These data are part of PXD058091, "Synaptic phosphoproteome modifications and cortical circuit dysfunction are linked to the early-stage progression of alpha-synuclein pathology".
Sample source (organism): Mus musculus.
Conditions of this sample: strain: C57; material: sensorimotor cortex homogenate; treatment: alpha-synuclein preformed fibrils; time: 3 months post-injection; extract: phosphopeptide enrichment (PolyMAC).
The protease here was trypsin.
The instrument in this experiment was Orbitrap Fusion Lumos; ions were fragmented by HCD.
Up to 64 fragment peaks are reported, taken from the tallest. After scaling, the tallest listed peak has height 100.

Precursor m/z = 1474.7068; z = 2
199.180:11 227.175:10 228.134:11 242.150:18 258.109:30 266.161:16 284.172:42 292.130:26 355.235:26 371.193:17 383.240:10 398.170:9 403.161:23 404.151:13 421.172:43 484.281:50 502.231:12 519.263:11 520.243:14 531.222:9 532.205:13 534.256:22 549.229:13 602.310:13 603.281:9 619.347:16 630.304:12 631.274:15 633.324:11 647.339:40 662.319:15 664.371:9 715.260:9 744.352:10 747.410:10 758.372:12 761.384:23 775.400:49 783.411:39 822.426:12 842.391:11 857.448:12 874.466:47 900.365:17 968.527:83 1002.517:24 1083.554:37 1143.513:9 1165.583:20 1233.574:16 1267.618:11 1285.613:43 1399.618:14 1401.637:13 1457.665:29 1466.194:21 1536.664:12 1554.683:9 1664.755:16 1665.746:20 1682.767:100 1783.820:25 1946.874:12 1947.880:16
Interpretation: ILQEYQVQYTPQGDSDDGKGNQTVHK
ID confidence: high, 99%
Modified residues: none
Formula: C126H194N36O46
Share of listed intensity explained: 77%
Cleavages seen: 16 of 25
Protein's organism: Mus musculus
Residues whose order the peaks leave open: P11-Q12, G13-D14, S15-D16, G18-K19, G20-T23, H25-K26
Marked peaks: {"y16+": 1682.767, "y9+": 968.527, "b4+": 484.281, "b6+": 775.400, "b7+": 874.466, "y12+": 1285.613, "int. QEY": 421.172, "y2+": 284.172, "b5+": 647.339, "y7+": 783.411, "y10+": 1083.554, "int. QE": 258.109, "y14+": 1457.665, "int. YQ": 292.130, "b3+": 355.235, "y17+": 1783.820, "b8+": 1002.517, "int. QEY-H2O": 403.161, "int. LQEY": 534.256, "prec-NH3++": 1466.194, "y16-NH3+": 1665.746, "b9+": 1165.583, "int. LQ": 242.150, "int. LQE": 371.193, "a5+": 619.347, "y18+ isotope": 1947.880, "y16-H2O+": 1664.755, "y2-H2O+": 266.161, "int. EYQV": 520.243, "int. QEYQ": 549.229, "b6-NH3+": 758.372, "b7-NH3+": 857.448, "y18+": 1946.874, "int. QV": 228.134, "a2+": 199.180, "b2+": 227.175, "y3+": 383.240, "int. PQGD": 398.170}